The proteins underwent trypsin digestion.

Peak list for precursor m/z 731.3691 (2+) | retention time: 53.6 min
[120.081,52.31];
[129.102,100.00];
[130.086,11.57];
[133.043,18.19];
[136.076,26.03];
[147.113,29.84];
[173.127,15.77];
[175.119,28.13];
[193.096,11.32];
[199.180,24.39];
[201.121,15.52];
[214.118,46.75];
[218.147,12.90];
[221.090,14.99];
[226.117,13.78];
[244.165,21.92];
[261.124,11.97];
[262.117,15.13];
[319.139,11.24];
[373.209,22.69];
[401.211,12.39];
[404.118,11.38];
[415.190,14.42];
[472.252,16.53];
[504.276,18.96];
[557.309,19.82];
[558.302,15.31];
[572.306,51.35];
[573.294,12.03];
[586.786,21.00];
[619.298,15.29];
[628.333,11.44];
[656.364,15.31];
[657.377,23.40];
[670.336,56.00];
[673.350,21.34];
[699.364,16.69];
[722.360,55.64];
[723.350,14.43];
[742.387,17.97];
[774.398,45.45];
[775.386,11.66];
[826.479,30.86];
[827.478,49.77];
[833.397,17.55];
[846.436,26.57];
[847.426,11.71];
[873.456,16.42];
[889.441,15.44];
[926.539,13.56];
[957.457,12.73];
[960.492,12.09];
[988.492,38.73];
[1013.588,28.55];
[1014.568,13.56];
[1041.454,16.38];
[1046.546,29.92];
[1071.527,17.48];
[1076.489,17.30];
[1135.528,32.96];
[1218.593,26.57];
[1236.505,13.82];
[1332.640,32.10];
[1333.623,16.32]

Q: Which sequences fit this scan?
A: GGVIM[Oxidation]DVTTPEQAK - almost certain

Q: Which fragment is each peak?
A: 129.10 y1-H2O, 130.09 y1-NH3, 147.11 y1, 201.12 y2-NH3, 214.12 b3, 218.15 y2, 572.31 y5, 673.35 y6, 699.36 prec-CH4SO 2+, 722.36 prec-H2O 2+, 774.40 y7, 988.49 y9, 1071.53 y10-CH4SO, 1135.53 y10

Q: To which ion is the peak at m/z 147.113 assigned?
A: The peak at m/z 147.113 comes from y1, that is, the last residue (K), charge 1+.

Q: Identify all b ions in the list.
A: b3.